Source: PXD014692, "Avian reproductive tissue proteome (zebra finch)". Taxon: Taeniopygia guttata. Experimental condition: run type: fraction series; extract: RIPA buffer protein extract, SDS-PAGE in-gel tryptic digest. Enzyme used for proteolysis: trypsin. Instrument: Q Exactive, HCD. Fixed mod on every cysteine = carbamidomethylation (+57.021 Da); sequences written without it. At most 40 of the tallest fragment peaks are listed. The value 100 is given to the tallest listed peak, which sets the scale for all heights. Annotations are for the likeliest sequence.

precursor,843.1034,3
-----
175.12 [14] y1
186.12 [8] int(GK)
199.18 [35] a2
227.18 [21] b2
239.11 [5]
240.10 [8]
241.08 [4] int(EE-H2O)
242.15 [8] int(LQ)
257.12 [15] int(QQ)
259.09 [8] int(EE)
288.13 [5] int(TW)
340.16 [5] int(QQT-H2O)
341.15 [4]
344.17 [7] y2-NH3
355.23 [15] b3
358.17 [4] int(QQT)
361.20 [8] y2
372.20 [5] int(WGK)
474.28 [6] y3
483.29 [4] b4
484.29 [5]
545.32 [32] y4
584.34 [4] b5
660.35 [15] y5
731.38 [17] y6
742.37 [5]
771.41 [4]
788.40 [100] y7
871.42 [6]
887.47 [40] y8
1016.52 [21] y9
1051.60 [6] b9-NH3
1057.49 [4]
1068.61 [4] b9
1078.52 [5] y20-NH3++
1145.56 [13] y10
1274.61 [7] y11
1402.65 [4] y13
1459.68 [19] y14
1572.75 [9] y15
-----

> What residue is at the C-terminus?
Arginine (R)

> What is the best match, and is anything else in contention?
1) LLQQTWGKLGGAEEEVGADALWR - 0.99

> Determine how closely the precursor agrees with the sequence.
The deviation from the calculated m/z of 843.1028 is +0.7 ppm.

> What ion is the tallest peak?
m/z 788.40, ion y7, the last 7 residues (GADALWR), charge 1+.

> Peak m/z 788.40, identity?
m/z 788.40 corresponds to y7, i.e. the last 7 residues (GADALWR), charge 1+.